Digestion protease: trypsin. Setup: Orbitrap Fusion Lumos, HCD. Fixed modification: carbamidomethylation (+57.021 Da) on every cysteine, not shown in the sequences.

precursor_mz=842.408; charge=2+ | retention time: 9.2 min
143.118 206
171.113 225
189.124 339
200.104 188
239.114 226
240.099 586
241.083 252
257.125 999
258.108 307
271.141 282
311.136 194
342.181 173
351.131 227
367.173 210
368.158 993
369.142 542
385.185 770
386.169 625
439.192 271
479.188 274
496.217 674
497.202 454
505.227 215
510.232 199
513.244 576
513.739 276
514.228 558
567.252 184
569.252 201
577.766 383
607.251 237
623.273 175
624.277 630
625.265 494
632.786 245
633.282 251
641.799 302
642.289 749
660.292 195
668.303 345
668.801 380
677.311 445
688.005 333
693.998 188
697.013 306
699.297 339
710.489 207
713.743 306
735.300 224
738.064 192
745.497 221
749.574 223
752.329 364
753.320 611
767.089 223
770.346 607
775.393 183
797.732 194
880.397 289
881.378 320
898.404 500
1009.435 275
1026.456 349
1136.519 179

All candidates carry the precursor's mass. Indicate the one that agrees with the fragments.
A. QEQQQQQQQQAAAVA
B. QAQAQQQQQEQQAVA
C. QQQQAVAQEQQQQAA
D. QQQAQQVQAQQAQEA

A, QEQQQQQQQQAAAVA. The b and y ions that match come to 8 for A, 2 for B, 3 for C and 2 for D.

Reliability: very strong
Annotated peaks:
- 171.11: y2-H2O
- 189.12: y2
- 200.10: internal-QA
- 240.10: b2-H2O
- 241.08: b2-NH3
- 257.13: internal-QQ
- 258.11: b2
- 271.14: internal-QAA
- 342.18: internal-QAAA
- 368.16: b3-H2O
- 369.14: b3-NH3
- 385.19: internal-QQQ
- 386.17: b3
- 496.22: b4-H2O
- 497.20: b4-NH3
- 513.24: internal-QQQQ
- 514.23: b4
- 624.28: b5-H2O
- 625.27: b5-NH3
- 642.29: b5
- 752.33: b6-H2O
- 753.32: b6-NH3
- 770.35: b6
- 880.40: b7-H2O
- 881.38: b7-NH3
- 898.40: b7
- 1009.44: b8-NH3
- 1026.46: b8
- 1136.52: b9-H2O